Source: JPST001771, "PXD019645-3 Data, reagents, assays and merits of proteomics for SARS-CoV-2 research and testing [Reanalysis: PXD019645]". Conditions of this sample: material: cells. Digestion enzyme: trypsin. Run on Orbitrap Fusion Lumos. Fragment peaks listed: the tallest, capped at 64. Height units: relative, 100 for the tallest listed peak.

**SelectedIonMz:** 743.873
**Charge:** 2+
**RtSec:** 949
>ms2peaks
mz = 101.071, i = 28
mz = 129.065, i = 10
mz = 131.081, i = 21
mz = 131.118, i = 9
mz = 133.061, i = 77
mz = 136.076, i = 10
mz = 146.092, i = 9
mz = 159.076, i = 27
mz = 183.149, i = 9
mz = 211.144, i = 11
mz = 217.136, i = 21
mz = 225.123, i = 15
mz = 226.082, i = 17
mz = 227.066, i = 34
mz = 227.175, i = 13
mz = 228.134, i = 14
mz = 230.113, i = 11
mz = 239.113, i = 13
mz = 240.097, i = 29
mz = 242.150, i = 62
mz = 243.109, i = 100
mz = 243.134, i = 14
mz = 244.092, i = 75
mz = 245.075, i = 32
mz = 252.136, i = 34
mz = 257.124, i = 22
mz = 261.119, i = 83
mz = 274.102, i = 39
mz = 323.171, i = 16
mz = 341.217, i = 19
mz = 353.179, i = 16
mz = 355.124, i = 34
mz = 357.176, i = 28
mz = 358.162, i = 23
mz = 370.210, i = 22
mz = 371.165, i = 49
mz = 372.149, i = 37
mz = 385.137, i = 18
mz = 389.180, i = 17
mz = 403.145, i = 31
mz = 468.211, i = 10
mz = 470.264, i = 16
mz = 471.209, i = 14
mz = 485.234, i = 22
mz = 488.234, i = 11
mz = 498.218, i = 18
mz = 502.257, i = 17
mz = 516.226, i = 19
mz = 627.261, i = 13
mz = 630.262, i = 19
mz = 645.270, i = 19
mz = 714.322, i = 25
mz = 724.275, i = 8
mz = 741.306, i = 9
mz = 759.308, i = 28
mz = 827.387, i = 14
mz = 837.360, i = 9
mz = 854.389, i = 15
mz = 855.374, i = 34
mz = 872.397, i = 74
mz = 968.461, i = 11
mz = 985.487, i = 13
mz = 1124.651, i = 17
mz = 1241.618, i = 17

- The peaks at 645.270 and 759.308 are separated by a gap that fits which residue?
  Gap 114.038: asparagine (N), residue mass 114.043.

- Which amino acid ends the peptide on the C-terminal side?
  Asparagine, written N.

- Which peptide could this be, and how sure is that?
  SADELENLILQQN (prob. 99%)

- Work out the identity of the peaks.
  101.071  immonium Q
131.081  a2
133.061  y1
159.076  b2
225.123  internal EL-18
227.066  internal DE-18
227.175  internal LI
228.134  internal NL
242.150  internal LQ
243.109  y2-18
243.134  internal EL
244.092  y2-17
245.075  internal DE
257.124  internal QQ
261.119  y2
274.102  b3
341.217  internal NLI
357.176  internal LEN
358.162  internal DEL
370.210  internal LQQ
371.165  y3-18
372.149  y3-17
385.137  b4-18
389.180  y3
403.145  b4
485.234  y4-17
488.234  a5
498.218  b5-18
502.257  y4
516.226  b5
627.261  b6-18
645.270  b6
741.306  b7-18
759.308  b7
854.389  b8-18
855.374  b8-17
872.397  b8
968.461  b9-17
985.487  b9

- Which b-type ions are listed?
  b2, b3, b4, b5, b6, b7, b8 and b9.

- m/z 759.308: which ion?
  It is b7 at m/z 759.308: the first 7 residues (SADELEN), charge 1+.

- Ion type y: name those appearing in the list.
  y1, y2, y3 and y4.

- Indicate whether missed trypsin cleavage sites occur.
  There are none.